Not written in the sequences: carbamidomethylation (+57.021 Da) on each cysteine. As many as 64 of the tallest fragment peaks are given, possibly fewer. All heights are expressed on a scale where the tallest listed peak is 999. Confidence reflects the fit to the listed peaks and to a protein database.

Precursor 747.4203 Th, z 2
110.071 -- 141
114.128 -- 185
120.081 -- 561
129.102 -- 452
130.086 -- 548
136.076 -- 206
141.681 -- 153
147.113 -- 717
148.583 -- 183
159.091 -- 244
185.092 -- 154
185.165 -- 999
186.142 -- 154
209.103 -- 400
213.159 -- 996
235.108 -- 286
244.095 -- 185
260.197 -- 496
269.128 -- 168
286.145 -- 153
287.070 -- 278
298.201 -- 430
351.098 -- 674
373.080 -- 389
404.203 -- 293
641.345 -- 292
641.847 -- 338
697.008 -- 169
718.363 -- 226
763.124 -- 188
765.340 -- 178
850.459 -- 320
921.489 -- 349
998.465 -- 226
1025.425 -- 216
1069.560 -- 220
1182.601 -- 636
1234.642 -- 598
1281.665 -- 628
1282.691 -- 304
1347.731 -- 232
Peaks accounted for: 147.113 = y1 +K; 260.197 = y2 +I; 850.459 = y7; 921.489 = y8 +A; 1182.601 = y10 +NF; 1281.665 = y11 +V; 641.345 = y11++; 213.159 = b2 +VI; 1234.642 = b11; 1347.731 = b12 +I; 129.102 = y1-H2O; 130.086 = y1-NH3; 185.165 = a2; 120.081 = immonium F; 641.847 = y11++ iso1
Ranked matches: {"VIVNFAPTIQEIK with a sodium ion in place of a proton (+21.982 Da) (unlocalised)": "90%"}
From protein: Neuronal growth regulator 1 (Negr1, Q80Z24) | Protein positions: 213-225 | Measured neutral mass: 1492.826 Da

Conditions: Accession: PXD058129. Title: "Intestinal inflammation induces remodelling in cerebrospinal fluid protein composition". The sample under study is from Mus musculus. Experimental condition: material: cerebrospinal fluid; extract: ENRICH-iST bead enrichment. Digested with trypsin. Instrument used: Q Exactive.